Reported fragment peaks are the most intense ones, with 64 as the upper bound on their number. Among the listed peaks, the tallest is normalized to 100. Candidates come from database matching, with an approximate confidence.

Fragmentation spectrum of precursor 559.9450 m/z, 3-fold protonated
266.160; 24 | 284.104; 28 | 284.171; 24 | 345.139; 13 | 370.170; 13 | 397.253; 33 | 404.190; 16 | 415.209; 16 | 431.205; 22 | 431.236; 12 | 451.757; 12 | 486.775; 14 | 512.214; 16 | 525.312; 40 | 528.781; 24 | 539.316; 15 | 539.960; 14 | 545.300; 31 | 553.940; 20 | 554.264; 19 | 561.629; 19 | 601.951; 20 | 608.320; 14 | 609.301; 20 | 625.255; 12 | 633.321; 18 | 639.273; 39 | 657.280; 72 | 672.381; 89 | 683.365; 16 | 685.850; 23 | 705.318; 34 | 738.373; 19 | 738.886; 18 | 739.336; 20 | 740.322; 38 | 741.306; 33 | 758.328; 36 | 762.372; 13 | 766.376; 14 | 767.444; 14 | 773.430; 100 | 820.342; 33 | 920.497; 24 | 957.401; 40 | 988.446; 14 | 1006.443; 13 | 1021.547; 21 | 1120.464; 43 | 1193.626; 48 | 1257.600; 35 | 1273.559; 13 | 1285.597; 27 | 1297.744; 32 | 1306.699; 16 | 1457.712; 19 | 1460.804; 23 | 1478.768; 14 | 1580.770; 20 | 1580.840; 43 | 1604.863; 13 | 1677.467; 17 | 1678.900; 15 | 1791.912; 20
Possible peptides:
1) PSQTGGETFTFQIHK (prob. 99%)
Calculated mass: 1676.8158 Da; Matched intensity: 42%; From protein: Histone acetyltransferase type B catalytic subunit (Hat1, Q8BY71); Species: Mus musculus; Cleavage: one end was not made by the enzyme
Matched peaks:
mz,ion
773.43,y6
672.38,y5
657.28,b7
525.31,y4
639.27,b7-H2O
740.32,b8-H2O
758.33,b8
741.31,b8-NH3
397.25,y3
920.50,y7
284.17,y2
266.16,y2-H2O
1021.55,y8
553.94,prec-H2O+++
1580.77,y14
738.37,y13-H2O++
554.26,prec-NH3+++
988.45,b10-H2O
345.14,internal-TGGE
1006.44,b10

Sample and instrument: Sample from Mus musculus. Sample details: treatment: proximity-dependent biotinylation of Lima1 interactors; extract: anti-biotin antibody enrichment of biotinylated peptides. The protease used was trypsin. Data were collected on timsTOF Pro. The peak lists were processed by MaxQuant, which moves fragments of known charge to their 1+ m/z.